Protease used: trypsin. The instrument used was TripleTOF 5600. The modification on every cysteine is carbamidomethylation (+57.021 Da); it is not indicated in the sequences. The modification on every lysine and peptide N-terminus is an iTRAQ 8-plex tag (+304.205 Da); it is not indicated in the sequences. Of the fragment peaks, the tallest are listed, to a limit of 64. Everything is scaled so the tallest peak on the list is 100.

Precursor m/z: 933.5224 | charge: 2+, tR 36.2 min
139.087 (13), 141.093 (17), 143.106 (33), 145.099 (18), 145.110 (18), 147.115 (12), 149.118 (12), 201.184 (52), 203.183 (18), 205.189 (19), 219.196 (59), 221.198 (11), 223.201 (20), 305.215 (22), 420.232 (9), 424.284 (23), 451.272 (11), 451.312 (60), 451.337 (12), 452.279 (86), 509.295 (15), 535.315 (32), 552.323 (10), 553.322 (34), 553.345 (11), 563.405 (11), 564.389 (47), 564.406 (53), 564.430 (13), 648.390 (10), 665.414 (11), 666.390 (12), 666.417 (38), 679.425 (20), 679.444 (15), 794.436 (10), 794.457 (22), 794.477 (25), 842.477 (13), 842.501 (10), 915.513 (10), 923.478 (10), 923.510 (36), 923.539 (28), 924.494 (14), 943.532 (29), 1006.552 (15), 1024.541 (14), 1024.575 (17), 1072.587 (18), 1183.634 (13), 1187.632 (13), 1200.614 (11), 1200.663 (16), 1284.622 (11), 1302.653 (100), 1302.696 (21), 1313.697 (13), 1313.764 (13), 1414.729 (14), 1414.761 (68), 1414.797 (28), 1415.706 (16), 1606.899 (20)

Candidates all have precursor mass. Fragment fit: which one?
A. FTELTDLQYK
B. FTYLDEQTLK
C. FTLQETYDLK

Answer: C
The matched b and y ions number 4 for A, 6 for B and 16 for C.

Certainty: near certain
Peak labels: 305.215 [whole tag], 424.284 [a1], 451.312 [y1], 452.279 [b1], 535.315 [b2-18], 553.322 [b2], 564.406 [y2], 648.390 [b3-18], 666.417 [b3], 679.425 [y3], 794.477 [b4], 842.501 [y4], 923.510 [b5], 943.532 [y5], 1006.552 [b6-18], 1024.575 [b6], 1072.587 [y6], 1183.634 [y7-17], 1187.632 [b7], 1200.663 [y7], 1284.622 [b8-18], 1302.653 [b8], 1414.761 [y9]